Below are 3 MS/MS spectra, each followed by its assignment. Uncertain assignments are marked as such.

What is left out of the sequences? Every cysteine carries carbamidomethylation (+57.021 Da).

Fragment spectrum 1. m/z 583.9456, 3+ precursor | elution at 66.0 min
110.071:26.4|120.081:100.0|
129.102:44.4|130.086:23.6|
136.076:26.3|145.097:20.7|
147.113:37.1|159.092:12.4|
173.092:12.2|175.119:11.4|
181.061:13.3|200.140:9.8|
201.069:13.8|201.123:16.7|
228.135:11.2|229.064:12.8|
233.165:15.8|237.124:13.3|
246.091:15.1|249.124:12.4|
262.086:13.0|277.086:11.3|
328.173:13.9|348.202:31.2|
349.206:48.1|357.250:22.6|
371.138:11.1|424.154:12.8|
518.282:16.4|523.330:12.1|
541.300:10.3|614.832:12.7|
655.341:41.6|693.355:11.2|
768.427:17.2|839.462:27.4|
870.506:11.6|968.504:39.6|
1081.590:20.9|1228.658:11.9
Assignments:
* 147.113 = y1 +K
* 518.282 = y4 +ELE
* 655.341 = y5 +H
* 328.173 = y5++
* 768.427 = y6 +I
* 839.462 = y7 +A
* 968.504 = y8 +E
* 1081.590 = y9 +I
* 541.300 = y9++
* 1228.658 = y10 +F
* 614.832 = y10++
* 246.091 = b2 +MN
* 129.102 = y1-H2O
* 130.086 = y1-NH3
* 229.064 = b2-NH3
* 262.086 = internal NM[Oxidation]
* 277.086 = internal M[Oxidation]E
* 424.154 = internal M[Oxidation]EF
* 110.071 = immonium H
* 120.081 = immonium F
Shortlist:
1) MNM[Oxidation]EFIEAIHELEK (uncertain)
2) MNM[Oxidation]EFIEALHELEK (uncertain)
Observed mass: 1748.815 Da

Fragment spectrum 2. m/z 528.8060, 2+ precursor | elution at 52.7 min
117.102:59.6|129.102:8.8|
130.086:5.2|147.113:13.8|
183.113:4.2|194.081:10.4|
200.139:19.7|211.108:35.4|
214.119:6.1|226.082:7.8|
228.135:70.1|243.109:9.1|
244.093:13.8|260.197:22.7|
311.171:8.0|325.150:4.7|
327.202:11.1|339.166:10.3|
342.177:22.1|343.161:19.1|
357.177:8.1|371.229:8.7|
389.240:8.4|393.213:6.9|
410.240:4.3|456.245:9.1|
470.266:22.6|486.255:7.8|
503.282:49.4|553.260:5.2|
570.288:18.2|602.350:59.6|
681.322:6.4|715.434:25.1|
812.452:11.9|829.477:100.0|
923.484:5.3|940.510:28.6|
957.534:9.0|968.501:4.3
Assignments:
* 147.113 = y1 +K
* 260.197 = y2 +L
* 389.240 = y3 +E
* 503.282 = y4 +N
* 602.350 = y5 +V
* 715.434 = y6 +I
* 829.477 = y7 +N
* 957.534 = y8 +Q
* 228.135 = b2 +VQ
* 342.177 = b3 +N
* 129.102 = y1-H2O
* 130.086 = y1-NH3
* 371.229 = y3-H2O
* 486.255 = y4-NH3
* 812.452 = y7-NH3
* 940.510 = y8-NH3
* 470.266 = y8-H2O++
* 211.108 = b2-NH3
* 325.150 = b3-NH3
* 200.139 = a2
* 214.119 = internal VN
* 226.082 = internal NE-H2O
* 243.109 = internal QN
* 244.093 = internal NE
* 327.202 = internal NIV
* 339.166 = internal NEL-H2O
* 343.161 = internal VNE
* 357.177 = internal NEL
* 456.245 = internal IVNE
Shortlist:
1) VQNIVNELK (secure)
Mass error: -0.1 ppm; From protein: Transcription termination/antitermination protein NusA (nusA, A0A857DFZ6); Observed mass: 1055.597 Da

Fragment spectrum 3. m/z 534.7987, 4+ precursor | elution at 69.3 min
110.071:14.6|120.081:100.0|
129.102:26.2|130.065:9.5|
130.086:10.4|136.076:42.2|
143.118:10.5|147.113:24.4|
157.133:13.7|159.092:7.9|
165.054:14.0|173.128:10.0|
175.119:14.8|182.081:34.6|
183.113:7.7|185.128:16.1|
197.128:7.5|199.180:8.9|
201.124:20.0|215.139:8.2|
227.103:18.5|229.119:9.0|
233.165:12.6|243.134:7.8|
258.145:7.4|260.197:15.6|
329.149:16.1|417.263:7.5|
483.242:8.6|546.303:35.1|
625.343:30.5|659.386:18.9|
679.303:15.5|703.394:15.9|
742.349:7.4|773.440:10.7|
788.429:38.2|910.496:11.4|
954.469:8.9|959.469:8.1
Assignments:
* 147.113 = y1 +K
* 260.197 = y2 +I
* 773.440 = y7
* 910.496 = y8 +H
* 625.343 = y11++ +PEI
* 417.263 = b3 +RLF
* 546.303 = b4 +E
* 659.386 = b5 +L
* 788.429 = b6 +E
* 129.102 = y1-H2O
* 130.086 = y1-NH3
* 197.128 = internal VP
* 201.124 = internal EV-CO
* 215.139 = internal EL-CO
* 227.103 = internal PE
* 229.119 = internal EV
* 243.134 = internal EL
* 110.071 = immonium H
* 120.081 = immonium F
Shortlist:
1) RLFELEVPEIHDGIVEIK (uncertain)
2) RLFELEVPEIHDGLVEIK (uncertain)
Observed mass: 2135.166 Da

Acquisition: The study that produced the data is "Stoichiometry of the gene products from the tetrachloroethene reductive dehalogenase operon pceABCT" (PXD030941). The sample was taken from Dehalobacter restrictus. Digestion enzyme: trypsin. The measurements used Orbitrap Exploris 480 as the mass spectrometer and HCD for fragmentation.